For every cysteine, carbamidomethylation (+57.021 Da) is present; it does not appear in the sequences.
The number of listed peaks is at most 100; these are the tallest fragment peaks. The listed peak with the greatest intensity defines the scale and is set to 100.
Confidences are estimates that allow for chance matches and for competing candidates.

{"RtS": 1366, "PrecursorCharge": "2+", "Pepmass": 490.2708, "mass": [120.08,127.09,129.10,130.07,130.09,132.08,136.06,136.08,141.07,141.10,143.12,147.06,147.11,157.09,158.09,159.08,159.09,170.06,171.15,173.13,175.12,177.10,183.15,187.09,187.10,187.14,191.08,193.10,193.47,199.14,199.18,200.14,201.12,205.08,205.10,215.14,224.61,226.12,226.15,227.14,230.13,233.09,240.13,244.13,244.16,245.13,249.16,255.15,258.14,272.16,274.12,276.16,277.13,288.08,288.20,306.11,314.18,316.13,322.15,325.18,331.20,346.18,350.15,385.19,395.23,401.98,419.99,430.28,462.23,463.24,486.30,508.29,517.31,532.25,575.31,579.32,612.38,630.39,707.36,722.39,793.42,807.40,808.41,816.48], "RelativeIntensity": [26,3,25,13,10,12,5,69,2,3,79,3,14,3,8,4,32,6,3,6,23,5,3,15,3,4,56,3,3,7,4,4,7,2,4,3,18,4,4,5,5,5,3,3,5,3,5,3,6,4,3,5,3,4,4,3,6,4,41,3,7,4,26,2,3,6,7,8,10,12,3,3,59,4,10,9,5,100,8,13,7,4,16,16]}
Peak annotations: 136.08 [immonium Y]; 158.09 [y1-NH3+]; 159.09 [immonium W]; 173.13 [internal IS-CO]; 175.12 [y1+]; 201.12 [internal IS]; 226.12 [internal SVG-H2O]; 244.13 [internal SVG]; 314.18 [y3-NH3+]; 322.15 [a2+]; 331.20 [y3+]; 350.15 [b2+]; 430.28 [y4+]; 463.24 [b3+]; 517.31 [y5+]; 612.38 [y6-H2O+]; 630.39 [y6+]
Likeliest peptide: YWISVGVR
Est. probability: 99%
Modifications: none
Chemical formula: C47H70N12O11
Calculated monoisotopic mass: 978.5287 Da
Precursor error: -1.7 ppm
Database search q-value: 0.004
Observed mass: 978.527 Da

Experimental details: The sample originates from Arabidopsis thaliana. The sample: material: anthers; time: flower stage 12-15; extract: immunoprecipitate. Proteins were proteolysed with trypsin. Mass spectrometer LTQ, fragmentation HCD.